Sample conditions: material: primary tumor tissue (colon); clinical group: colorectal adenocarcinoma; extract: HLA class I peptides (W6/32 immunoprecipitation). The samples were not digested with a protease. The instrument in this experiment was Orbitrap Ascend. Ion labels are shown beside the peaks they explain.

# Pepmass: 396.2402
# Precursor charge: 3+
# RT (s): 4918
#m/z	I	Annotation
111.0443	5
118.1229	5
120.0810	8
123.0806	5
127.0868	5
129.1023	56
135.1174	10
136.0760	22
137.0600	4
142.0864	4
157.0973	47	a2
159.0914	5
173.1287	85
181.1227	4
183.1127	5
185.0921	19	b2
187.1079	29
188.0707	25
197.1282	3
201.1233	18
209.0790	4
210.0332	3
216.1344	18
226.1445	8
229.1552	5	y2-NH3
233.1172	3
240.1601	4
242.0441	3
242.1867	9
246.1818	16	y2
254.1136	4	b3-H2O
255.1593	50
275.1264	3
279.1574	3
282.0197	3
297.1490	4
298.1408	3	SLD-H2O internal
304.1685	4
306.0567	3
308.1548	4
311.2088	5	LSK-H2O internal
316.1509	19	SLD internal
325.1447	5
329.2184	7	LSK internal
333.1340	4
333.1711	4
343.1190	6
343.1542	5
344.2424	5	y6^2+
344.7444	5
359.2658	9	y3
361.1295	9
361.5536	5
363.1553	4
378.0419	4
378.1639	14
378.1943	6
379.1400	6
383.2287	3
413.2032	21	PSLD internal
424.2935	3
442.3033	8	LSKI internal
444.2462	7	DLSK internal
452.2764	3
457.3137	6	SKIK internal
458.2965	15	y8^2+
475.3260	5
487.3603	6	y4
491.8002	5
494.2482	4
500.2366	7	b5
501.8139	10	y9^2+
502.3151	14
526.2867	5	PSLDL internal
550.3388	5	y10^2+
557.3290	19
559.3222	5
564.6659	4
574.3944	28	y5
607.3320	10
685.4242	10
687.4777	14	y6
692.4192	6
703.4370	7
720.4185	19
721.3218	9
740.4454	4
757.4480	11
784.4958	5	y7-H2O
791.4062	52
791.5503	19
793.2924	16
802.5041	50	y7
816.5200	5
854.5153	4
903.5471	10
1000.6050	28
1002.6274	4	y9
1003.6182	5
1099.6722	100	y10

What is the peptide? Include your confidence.
SPSLDLSKIKV [99%]

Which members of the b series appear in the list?
b2 and b5.

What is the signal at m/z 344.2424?
m/z 344.2424 is y6^2+: the last 6 residues (LSKIKV), charge 2+.

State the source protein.
Filamin-A (FLNA, P21333), residues 966 to 976.